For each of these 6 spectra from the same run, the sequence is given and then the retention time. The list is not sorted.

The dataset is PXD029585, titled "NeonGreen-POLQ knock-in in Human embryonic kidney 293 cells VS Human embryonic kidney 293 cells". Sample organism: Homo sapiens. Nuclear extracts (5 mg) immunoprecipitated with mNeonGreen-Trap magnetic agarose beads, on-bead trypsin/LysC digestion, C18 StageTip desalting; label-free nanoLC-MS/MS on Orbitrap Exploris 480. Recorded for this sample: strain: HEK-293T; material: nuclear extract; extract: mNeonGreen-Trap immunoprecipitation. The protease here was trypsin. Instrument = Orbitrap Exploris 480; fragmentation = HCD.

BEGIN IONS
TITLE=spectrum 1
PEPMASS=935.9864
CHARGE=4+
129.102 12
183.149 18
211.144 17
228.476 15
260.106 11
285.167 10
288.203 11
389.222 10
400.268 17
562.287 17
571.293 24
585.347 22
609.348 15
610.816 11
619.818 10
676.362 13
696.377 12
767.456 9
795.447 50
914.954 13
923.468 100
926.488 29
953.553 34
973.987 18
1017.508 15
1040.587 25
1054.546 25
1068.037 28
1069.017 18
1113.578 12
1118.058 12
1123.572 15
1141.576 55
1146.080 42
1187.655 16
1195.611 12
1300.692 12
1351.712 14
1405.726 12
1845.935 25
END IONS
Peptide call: RQPNISVMQSPLVGVTSTPGTGQSMFSPASIGQPRK
Estimated probability: 0.99
Marked peaks:
- y1-H2O, 129.102
- internal-PL-CO, 183.149
- internal-PL, 211.144
- internal-MQ, 260.106
- b2, 285.167
- b7-H2O++, 389.222
- y3, 400.268
- b10-H2O++, 562.287
- b10++, 571.293
- y5, 585.347
- b5, 609.348
- b11-H2O++, 610.816
- b11++, 619.818
- b12++, 676.362
- b6, 696.377
- y7-H2O, 767.456
- b7, 795.447
- y18-NH3++, 914.954
- y18++, 923.468
- b8, 926.488
- y9, 953.553
- y19++, 973.987
- y20++, 1017.508
- y10, 1040.587
- b9, 1054.546
- y21++, 1068.037
- a10, 1113.578
- b10-H2O, 1123.572
- b10, 1141.576
- y23++, 1146.080
- y11, 1187.655
- y24++, 1195.611
- b12, 1351.712
- y13, 1405.726
- y18, 1845.935
tR = 70.5 min

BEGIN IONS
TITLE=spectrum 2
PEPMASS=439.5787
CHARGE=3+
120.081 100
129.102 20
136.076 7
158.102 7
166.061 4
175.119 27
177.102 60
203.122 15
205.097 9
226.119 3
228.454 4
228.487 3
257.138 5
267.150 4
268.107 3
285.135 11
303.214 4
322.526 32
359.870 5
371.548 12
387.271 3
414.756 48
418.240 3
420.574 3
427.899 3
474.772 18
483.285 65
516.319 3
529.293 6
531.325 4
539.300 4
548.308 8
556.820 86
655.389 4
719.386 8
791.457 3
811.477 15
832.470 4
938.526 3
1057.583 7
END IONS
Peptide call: GFFHGVREIVR
Estimated probability: 0.99
Marked peaks:
- imm. F, 120.081
- y1, 175.119
- a2, 177.102
- b2, 205.097
- internal-FH-CO, 257.138
- internal-FH, 285.135
- y8+++, 322.526
- y9+++, 371.548
- y3, 387.271
- y7++, 414.756
- y10+++, 420.574
- y8-NH3++, 474.772
- y8++, 483.285
- y4, 516.319
- y9-NH3++, 548.308
- y9++, 556.820
- y5-NH3, 655.389
- y7-NH3, 811.477
tR = 42.6 min

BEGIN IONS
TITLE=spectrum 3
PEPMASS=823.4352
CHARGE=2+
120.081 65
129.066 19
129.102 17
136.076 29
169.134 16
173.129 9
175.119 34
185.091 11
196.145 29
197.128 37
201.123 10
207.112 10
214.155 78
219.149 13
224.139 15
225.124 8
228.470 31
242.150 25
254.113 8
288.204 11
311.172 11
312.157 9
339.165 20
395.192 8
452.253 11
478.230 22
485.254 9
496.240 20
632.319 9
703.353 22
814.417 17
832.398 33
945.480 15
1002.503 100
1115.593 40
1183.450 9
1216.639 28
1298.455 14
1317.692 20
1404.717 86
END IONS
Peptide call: QISTTLGIEAFYFR
Estimated probability: 0.99
Marked peaks:
- imm. F, 120.081
- imm. Y, 136.076
- internal-IS-CO, 173.129
- y1, 175.119
- internal-IS, 201.123
- a2, 214.155
- b2-H2O, 224.139
- b2-NH3, 225.124
- b2, 242.150
- b3-H2O, 311.172
- b3-NH3, 312.157
- y3, 485.254
- y4, 632.319
- y5, 703.353
- parent-H2O++, 814.417
- y6, 832.398
- y7, 945.480
- y8, 1002.503
- y9, 1115.593
- y10, 1216.639
- y11, 1317.692
- y12, 1404.717
tR = 84.8 min

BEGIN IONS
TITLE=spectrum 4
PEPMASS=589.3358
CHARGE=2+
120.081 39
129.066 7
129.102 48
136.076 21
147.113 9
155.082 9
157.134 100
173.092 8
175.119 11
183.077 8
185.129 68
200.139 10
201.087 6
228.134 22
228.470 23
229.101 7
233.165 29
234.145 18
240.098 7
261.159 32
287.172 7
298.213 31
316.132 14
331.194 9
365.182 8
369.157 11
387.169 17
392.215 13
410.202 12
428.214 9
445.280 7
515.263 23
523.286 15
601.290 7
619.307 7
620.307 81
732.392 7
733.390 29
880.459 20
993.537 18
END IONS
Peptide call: AILFLPMSAKS
Estimated probability: 0.99
Marked peaks:
- imm. F, 120.081
- a2, 157.134
- b2, 185.129
- internal-AK, 200.139
- internal-PM, 229.101
- internal-LF-CO, 233.165
- y2, 234.145
- internal-LF, 261.159
- y3-H2O, 287.172
- b3, 298.213
- internal-PMS, 316.132
- internal-PMSA, 387.169
- y4, 392.215
- b4, 445.280
- internal-PMSAK, 515.263
- y6, 620.307
- y7, 733.390
- y8, 880.459
- y9, 993.537
tR = 74.1 min

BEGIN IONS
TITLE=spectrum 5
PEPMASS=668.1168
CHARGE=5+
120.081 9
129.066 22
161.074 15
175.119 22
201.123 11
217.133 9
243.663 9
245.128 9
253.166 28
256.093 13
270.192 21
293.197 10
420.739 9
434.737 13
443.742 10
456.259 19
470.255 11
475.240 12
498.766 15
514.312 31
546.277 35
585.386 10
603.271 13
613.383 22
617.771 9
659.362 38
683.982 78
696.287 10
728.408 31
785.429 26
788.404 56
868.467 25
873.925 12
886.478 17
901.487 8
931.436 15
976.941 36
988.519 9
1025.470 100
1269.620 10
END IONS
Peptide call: LRPFVDGTAGASDPPCVRGM[Oxidation]DSCSLEIANWR
Estimated probability: 0.99
Marked peaks:
- imm. F, 120.081
- internal-AG, 129.066
- y1, 175.119
- internal-SL, 201.123
- internal-PF-CO, 217.133
- internal-PF, 245.128
- b2-NH3, 253.166
- b2, 270.192
- b8-H2O++, 434.737
- b8++, 443.742
- b9-H2O++, 470.255
- y3, 475.240
- b10-H2O++, 498.766
- b4, 514.312
- y4, 546.277
- a5, 585.386
- b5, 613.383
- y5, 659.362
- y18+++, 683.982
- b6, 728.408
- b7, 785.429
- y6, 788.404
- b8-H2O, 868.467
- b8, 886.478
- y7, 901.487
- y17++, 976.941
- y8, 988.519
- y18++, 1025.470
- b13-H2O, 1269.620
tR = 65.1 min

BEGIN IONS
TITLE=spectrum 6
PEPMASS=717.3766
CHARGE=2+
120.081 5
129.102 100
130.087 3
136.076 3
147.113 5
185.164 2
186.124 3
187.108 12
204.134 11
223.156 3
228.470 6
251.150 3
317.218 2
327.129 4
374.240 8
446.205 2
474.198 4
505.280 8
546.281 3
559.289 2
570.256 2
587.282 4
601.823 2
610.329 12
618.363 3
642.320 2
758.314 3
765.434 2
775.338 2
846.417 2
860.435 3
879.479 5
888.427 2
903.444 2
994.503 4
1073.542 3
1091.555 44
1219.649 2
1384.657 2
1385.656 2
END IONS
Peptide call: DVKPDNFLMGLGK
Estimated probability: 0.99
Marked peaks:
- imm. F, 120.081
- y1-H2O, 129.102
- y1-NH3, 130.087
- y1, 147.113
- y2-H2O, 186.124
- a2, 187.108
- y2, 204.134
- y3, 317.218
- internal-PDN, 327.129
- y4, 374.240
- internal-PDNF, 474.198
- y5, 505.280
- y10++, 546.281
- internal-PDNFL, 587.282
- y11++, 610.329
- y6, 618.363
- y7, 765.434
- y8, 879.479
- y9, 994.503
- y10-H2O, 1073.542
- y10, 1091.555
- y11, 1219.649
tR = 68.0 min